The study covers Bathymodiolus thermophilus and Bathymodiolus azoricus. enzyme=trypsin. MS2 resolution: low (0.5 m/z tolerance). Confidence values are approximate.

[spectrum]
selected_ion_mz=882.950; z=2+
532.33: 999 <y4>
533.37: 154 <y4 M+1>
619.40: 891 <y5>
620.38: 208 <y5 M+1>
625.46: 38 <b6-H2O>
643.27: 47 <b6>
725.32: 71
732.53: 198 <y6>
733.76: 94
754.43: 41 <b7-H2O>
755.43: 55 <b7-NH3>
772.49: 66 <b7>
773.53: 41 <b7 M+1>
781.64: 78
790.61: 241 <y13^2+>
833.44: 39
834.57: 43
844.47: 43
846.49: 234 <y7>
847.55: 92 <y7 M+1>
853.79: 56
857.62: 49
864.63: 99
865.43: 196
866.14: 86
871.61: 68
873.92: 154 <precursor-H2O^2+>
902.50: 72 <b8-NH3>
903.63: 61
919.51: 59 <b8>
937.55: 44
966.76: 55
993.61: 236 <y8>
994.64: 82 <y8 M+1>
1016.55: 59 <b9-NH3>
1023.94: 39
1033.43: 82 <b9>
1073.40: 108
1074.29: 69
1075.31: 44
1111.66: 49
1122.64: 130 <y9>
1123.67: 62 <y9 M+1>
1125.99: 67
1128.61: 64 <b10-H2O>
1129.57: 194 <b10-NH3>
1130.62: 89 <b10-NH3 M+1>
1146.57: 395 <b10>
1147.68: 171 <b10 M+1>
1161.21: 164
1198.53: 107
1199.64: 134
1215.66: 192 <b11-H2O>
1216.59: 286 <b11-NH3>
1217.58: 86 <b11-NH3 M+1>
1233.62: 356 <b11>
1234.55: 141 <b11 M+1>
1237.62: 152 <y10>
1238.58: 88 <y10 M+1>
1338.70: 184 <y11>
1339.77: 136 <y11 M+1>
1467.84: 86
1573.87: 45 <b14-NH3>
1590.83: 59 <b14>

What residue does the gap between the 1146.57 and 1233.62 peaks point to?
Here the gap is 87.05, a match for serine (S) with its residue mass of 87.03.

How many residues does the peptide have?
Number of residues: 15.

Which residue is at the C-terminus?
Arginine (R).

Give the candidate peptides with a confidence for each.
#1 ANLQTDEFNLSPFLR: 0.99